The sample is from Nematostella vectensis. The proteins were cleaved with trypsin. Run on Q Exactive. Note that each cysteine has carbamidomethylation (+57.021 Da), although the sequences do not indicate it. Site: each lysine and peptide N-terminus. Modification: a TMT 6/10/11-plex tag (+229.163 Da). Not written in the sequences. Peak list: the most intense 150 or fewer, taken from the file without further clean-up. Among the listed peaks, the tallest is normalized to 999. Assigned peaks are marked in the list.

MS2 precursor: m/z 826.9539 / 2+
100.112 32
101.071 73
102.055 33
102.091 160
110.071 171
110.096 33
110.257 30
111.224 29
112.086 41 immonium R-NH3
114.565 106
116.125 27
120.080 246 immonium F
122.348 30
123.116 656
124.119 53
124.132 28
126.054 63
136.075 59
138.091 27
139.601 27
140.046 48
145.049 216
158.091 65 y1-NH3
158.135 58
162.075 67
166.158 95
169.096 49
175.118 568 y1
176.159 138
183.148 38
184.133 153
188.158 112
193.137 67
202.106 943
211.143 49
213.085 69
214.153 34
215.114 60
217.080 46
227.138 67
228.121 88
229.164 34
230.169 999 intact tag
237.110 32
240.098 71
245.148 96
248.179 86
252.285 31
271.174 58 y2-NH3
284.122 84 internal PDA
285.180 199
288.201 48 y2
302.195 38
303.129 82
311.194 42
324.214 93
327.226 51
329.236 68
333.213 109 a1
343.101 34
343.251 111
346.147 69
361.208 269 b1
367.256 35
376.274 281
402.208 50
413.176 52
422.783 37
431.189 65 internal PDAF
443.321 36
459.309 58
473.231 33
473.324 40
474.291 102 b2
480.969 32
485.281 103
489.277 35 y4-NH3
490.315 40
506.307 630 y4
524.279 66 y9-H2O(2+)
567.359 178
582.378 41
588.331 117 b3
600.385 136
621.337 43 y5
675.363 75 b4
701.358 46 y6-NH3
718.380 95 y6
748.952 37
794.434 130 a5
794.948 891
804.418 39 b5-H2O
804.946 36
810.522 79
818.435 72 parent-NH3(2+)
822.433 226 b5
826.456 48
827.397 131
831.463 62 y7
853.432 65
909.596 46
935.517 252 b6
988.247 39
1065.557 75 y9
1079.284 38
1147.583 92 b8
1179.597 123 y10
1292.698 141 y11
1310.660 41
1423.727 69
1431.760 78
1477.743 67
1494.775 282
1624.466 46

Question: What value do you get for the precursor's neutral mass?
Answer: First m/z − 1.00728, then × 2: 1651.893 Da.

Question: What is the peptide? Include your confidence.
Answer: MLNSFLPDAFLR
Estimated confidence: 99%